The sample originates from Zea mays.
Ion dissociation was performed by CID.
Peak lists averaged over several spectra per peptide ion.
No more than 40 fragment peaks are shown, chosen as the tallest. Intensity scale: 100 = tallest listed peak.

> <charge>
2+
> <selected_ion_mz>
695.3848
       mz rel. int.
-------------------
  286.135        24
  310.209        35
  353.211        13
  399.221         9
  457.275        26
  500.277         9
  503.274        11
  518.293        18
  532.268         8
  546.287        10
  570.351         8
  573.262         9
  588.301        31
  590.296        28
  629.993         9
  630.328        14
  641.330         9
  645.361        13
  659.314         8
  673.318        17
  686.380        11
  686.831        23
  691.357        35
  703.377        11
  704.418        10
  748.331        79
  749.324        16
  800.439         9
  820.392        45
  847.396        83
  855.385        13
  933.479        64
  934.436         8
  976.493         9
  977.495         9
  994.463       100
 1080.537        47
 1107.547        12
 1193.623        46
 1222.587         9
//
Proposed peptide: PVLFLETSQLDK (0.99)
Modified residues: none | Chemical formula: C64H104N14O20 | Cleavages seen: 7 of 11
What each peak is: y8 = 933.48 | y9 = 1080.54 | y10 = 1193.62 | y7 = 820.39 | y6 = 691.36 | b3 = 310.21 | y10-H2O++ = 588.30 | y5 = 590.30 | b4 = 457.28 | y4 = 503.27 | prec-H2O++ = 686.38 | b7 = 800.44 | y9-NH3++ = 532.27 | b5 = 570.35